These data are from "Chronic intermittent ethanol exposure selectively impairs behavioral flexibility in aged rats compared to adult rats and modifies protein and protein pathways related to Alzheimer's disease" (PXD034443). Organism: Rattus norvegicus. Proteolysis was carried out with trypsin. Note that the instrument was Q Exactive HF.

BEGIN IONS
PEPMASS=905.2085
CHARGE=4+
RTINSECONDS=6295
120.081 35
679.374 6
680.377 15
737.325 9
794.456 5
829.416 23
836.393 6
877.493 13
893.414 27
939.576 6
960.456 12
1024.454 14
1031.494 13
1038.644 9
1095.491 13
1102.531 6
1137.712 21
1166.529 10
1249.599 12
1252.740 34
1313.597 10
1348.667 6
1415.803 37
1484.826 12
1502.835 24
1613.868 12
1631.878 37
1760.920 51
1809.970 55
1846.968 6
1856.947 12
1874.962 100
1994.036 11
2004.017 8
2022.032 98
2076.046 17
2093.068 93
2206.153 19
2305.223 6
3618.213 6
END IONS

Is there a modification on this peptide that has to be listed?
Yes (a TMTpro tag on the N-terminus, a TMTpro tag on K2 and oxidation on M23).

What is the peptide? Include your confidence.
(+304.21)-SK(+304.21)DVVDYSEENFAIVFAAMGVNM(+15.99)ETAR [99%]

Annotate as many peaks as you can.
- 737.325: y6
- 836.393: y7 +V
- 893.414: y8 +G
- 1024.454: y9 +M
- 1095.491: y10 +A
- 1166.529: y11 +A
- 1313.597: y12 +F
- 939.576: b3 +(+304.21)-SK(+304.21)D
- 1038.644: b4 +V
- 1137.712: b5 +V
- 1252.740: b6 +D
- 1415.803: b7 +Y
- 1502.835: b8 +S
- 1631.878: b9 +E
- 1760.920: b10 +E
- 1874.962: b11 +N
- 2022.032: b12 +F
- 2093.068: b13 +A
- 2206.153: b14 +I
- 2305.223: b15 +V
- 829.416: y8-CH4SO
- 960.456: y9-CH4SO
- 1031.494: y10-CH4SO
- 1102.531: y11-CH4SO
- 1249.599: y12-CH4SO
- 1348.667: y13-CH4SO
- 1484.826: b8-H2O
- 1613.868: b9-H2O
- 1856.947: b11-H2O
- 2004.017: b12-H2O
- 2076.046: b13-NH3
- 1846.968: a11
- 1994.036: a12
- 120.081: immonium F

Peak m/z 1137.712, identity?
The identity of the m/z 1137.712 peak is b5: the first 5 residues (SKDVV), charge 1+.

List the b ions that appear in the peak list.
b3, b4, b5, b6, b7, b8, b9, b10, b11, b12, b13, b14 and b15.

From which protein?
V-type proton ATPase subunit B, brain isoform (Atp6v1b2, P62815), residues 216 to 242.